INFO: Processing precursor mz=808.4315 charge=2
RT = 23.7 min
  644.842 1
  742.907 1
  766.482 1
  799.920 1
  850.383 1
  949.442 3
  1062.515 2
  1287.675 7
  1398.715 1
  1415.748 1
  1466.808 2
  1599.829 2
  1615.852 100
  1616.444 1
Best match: LSQPKIVKWDRDM
Confidence in the match: 99%
Also possible: n/a
PTMs: none; Backbone bonds with an ion: 6 of 12; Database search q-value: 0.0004; Source protein: Beta-2-microglobulin (B2M, P61769); Position in protein: 107-119; Neutral mass: 1614.848 Da; Residues whose order the peaks leave open: L1-S2, P4-K5, K8-D12
Marked peaks:
* 850.383 = y6
* 949.442 = y7
* 1062.515 = y8
* 1287.675 = y10
* 1415.748 = y11
* 766.482 = b7
* 1466.808 = b12
* 1398.715 = y11-NH3
* 742.907 = y12-H2O++
* 799.920 = parent-NH3++
* 1615.852 = parent

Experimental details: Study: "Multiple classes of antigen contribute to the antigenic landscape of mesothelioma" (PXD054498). Biological source: Homo sapiens. Sample conditions: material: pleural effusion cells; clinical group: epithelioid malignant pleural mesothelioma; extract: HLA class I peptides (W6/32 immunoprecipitation). Protease: none. Data acquired on Bruker Daltonics timsTOF series.